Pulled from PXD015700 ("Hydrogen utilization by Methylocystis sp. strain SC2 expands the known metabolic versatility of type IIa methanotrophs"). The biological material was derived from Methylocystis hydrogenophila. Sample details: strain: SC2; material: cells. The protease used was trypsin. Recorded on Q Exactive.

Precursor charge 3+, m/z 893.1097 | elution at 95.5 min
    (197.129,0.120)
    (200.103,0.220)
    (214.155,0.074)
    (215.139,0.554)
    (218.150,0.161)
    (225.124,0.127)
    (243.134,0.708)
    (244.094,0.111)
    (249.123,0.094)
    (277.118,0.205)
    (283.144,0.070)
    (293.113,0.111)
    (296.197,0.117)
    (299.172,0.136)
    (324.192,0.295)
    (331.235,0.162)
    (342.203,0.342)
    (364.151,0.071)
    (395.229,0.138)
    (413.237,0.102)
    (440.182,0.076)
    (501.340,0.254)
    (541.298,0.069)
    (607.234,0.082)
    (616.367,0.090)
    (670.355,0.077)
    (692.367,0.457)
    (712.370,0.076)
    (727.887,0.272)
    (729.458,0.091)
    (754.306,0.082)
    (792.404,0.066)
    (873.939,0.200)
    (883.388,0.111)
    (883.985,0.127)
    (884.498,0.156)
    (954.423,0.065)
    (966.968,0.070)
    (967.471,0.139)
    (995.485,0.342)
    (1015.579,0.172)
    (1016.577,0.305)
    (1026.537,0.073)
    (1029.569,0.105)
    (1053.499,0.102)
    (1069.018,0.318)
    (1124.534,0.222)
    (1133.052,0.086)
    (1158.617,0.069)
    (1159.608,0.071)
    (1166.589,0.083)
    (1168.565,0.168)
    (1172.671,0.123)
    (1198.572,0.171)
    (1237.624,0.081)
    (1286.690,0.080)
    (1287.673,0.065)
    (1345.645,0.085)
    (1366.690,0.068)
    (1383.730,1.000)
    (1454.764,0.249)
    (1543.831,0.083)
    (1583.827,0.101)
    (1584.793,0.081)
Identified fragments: 1383.730: y13, 243.134: b2, 215.139: a2, 692.367: y13 2+, 995.485: y19 2+, 342.203: b3, 1069.018: y20 2+, 324.192: b3-H2O, 727.887: y14 2+, 501.340: y5, 1454.764: y14, 1124.534: y21-NH3 2+, 200.103: internal-AQ, 873.939: y16 2+, 1168.565: y22 2+, 331.235: y3, 218.150: y2, 967.471: y18 2+ isotope, 395.229: b4-H2O, 299.172: internal-VAQ, 225.124: b2-H2O, 244.094: internal-GGE, 293.113: internal-EY, 1029.569: y9, 413.237: b4, 729.458: y7, 616.367: y6, 1133.052: y21 2+, 670.355: b6-H2O, 364.151: internal-YEA, 966.968: y18 2+, 541.298: b5, 1158.617: y10, 1366.690: y13-NH3, 792.404: y15 2+
Candidates:
- ELVAQFGGEYEAPGAEHYLDGILAK (99%)
Modifications: none
Backbone bonds with an ion: 17 of 24
Measured neutral mass: 2676.307 Da
Stretches of unproven order: E1-L2, G8-E9, P13-A15, H17-Y18, G21-I22, A24-K25
Probably mixed in: FEYFGDSQVAFEAFK (2+), giving 277.118: b2, 440.182: b3, 712.370: y6, 1198.572: y11, 1345.645: y12